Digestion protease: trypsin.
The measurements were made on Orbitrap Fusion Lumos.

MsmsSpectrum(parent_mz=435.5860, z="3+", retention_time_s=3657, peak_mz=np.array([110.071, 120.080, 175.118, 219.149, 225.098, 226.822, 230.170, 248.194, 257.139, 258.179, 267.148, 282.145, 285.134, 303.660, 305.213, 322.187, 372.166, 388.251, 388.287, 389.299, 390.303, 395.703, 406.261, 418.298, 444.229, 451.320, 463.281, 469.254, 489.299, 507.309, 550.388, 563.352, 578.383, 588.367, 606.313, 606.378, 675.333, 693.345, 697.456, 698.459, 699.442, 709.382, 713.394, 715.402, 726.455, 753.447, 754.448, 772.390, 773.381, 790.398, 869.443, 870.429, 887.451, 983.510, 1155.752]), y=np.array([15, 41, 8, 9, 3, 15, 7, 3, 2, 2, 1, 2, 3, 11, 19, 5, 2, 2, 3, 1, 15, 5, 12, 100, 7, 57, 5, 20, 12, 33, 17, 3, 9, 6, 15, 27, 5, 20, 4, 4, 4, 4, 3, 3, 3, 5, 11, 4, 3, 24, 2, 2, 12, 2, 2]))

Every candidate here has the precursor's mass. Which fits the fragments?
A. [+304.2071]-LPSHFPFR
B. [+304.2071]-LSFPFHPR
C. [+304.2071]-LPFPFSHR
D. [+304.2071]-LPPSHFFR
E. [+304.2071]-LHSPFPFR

[+304.2071]-LPPSHFFR, option D. Matched b and y ions stand at 7 for A, 4 for B, 6 for C, 11 for D and 5 for E.

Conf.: 0.99
Ion assignments: 418.298 [b1], 120.080 [F immonium], 790.398 [y6], 469.254 [y3], 693.345 [y5], 305.213 [cleaved tag], 390.303 [a1], 110.071 [H immonium], 606.313 [y4], 887.451 [y7], 303.660 [y4++], 175.118 [y1], 444.229 [y7++], 675.333 [y5-H2O], 395.703 [y6++], 322.187 [y2], 772.390 [y6-H2O], 225.098 [internal SH], 285.134 [internal HF], 372.166 [internal SHF], 282.145 [internal PPS], 869.443 [y7-H2O], 257.139 [internal HF-CO], 870.429 [y7-NH3]